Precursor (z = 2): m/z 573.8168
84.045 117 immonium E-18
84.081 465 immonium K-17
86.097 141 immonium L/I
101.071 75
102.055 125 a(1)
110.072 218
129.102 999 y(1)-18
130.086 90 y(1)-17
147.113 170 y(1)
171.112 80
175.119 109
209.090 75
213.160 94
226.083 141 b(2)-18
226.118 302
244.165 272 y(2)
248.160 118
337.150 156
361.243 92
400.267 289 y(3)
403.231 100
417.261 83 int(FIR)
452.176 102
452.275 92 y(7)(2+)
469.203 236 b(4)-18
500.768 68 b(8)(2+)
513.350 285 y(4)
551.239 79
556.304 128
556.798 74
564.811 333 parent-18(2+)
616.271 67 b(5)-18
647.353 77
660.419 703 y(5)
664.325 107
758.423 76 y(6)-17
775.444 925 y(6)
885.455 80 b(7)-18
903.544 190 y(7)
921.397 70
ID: ENKDFIRPK, 99%
Calculated monoisotopic mass: 1145.6193 Da
Share of listed intensity explained: 74%
Cleavages seen: 7 of 8
Protein: Serine/threonine-protein kinase DCLK1 (Dclk1, Q9JLM8)
Species: Mus musculus

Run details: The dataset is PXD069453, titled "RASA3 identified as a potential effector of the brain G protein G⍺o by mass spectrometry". Source species: Mus musculus. Conditions of this sample: material: whole brain lysate immunoprecipitate; treatment: control IgG IP; extract: gel plug in-gel tryptic digest. Peptides were generated by digestion with trypsin. MS2 spectra: HCD, acquired on Q Exactive Plus.